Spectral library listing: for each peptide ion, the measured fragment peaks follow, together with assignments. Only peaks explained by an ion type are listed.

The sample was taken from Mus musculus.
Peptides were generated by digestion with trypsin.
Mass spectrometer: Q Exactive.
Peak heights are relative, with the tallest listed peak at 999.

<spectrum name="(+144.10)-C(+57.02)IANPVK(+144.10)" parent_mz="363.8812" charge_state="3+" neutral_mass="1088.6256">
<productMz>145.1080 244.1710 274.1880 277.1450 291.2140 305.1400 390.2310 390.2830 418.2230 461.2650 487.3360 489.2610 603.3040</productMz>
<I>270 68 20 266 999 613 90 423 291 23 167 235 200</I>
<ann>"intact tag" "y(3) 2+" "y(1)-NH3" "a(1)" "y(1)" "b(1)" "a(2)" "y(2)" "b(2)" "a(3)" "y(3)" "b(3)" "b(4)"</ann>
</spectrum>
Reliability: almost certain, 99%

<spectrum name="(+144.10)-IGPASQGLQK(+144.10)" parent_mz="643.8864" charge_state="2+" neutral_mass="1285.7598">
<productMz>145.1080 155.0820 169.0970 216.0970 226.1180 230.1980 242.1500 256.1280 258.1930 273.1190 291.2150 313.1500 315.2150 401.2640 402.2460 419.2730 441.2100 455.3090 483.3050 515.2940 532.3580 542.3430 552.3270 570.3390 589.3790 634.8790 635.3790 680.3860 698.3960 700.4120 717.4380 755.4180 786.4630 787.4460 804.4700 840.5070 868.5040 875.5090 955.5330 972.5590 996.5560 1011.5770 1012.5580 1029.5820</productMz>
<I>973 57 52 38 61 196 46 48 202 49 999 39 44 130 302 346 51 74 146 37 152 38 190 51 505 35 35 83 73 112 130 152 37 40 338 40 78 138 38 230 47 81 89 652</I>
<ann>"intact tag" "internal GP" "internal PA" "internal SQ" "internal GPA" "a(1)" "internal LQ" "internal PAS" "b(1)" "internal SQG" "y(1)" "internal GPAS" "b(2)" "y(2)-H2O" "y(2)-NH3" "y(2)" "internal PASQG" "a(4)" "b(4)" "y(9) 2+" "y(3)" "a(5)" "b(5)-H2O" "b(5)" "y(4)" "precursor-H2O 2+" "precursor-NH3 2+" "b(6)-H2O" "b(6)" "y(5)-NH3" "y(5)" "b(7)" "y(6)-H2O" "y(6)-NH3" "y(6)" "a(8)" "b(8)" "y(7)" "y(8)-NH3" "y(8)" "b(9)" "y(9)-H2O" "y(9)-NH3" "y(9)"</ann>
</spectrum>
Reliability: almost certain, 99%

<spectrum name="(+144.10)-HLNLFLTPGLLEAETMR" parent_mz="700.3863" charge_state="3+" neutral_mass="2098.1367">
<productMz>110.0710 120.0810 127.0870 145.1090 155.0820 158.0920 171.1130 175.1190 199.1080 215.1390 228.1340 243.1340 255.1520 256.1290 268.1660 282.1680 306.1600 311.6930 341.2180 381.2490 395.2530 407.2070 492.2910 509.2950 536.2490 558.7890 560.3210 594.3850 607.2870 622.3800 718.3160 736.3300 741.4560 769.4490 849.4140 882.5330 962.5000 965.5710 1019.5210 1099.5460 1116.5720 1217.6121</productMz>
<I>294 686 58 242 445 90 49 422 53 110 53 77 98 60 364 127 62 122 54 64 124 181 62 546 99 55 61 279 495 999 68 602 176 656 545 207 168 158 455 54 831 60</I>
<ann>"imm. H" "imm. F" "internal PG-CO" "intact tag" "internal PG" "y(1)-NH3" "internal GL" "y(1)" "internal TP" "internal LT" "internal LN" "internal LE" "b(3) 2+" "internal TPG" "internal PGL" "b(1)" "y(2)" "b(4) 2+" "internal LNL" "internal PGLL" "b(2)" "y(3)" "b(7) 2+" "b(3)" "y(4)" "y(10) 2+" "b(9)-H2O 2+" "a(4)" "y(5)" "b(4)" "y(6)-H2O" "y(6)" "a(5)" "b(5)" "y(7)" "b(6)" "y(8)" "b(7)-H2O" "y(9)" "y(10)-NH3" "y(10)" "y(11)"</ann>
</spectrum>
Reliability: almost certain, 99%

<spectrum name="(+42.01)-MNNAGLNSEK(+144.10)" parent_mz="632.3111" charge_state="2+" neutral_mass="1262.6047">
<productMz>104.0530 145.1090 146.0630 174.0580 288.1010 291.2150 300.1310 374.1500 385.1180 402.1440 402.2470 420.2570 456.1540 473.1810 489.2780 507.2890 513.1750 603.3230 604.3060 621.3330 734.4170 774.4150 791.4380 862.4760</productMz>
<I>84 663 211 295 147 999 77 53 95 220 152 221 112 145 53 315 48 65 216 449 158 80 512 168</I>
<ann>"imm. M" "intact tag" "a(1)" "b(1)" "b(2)" "y(1)" "internal NNA" "a(3)" "b(3)-NH3" "b(3)" "y(2)-H2O" "y(2)" "b(4)-NH3" "b(4)" "y(3)-H2O" "y(3)" "b(5)-NH3" "y(4)-H2O" "y(4)-NH3" "y(4)" "y(5)" "y(6)-NH3" "y(6)" "y(7)"</ann>
</spectrum>
Reliability: almost certain, 99%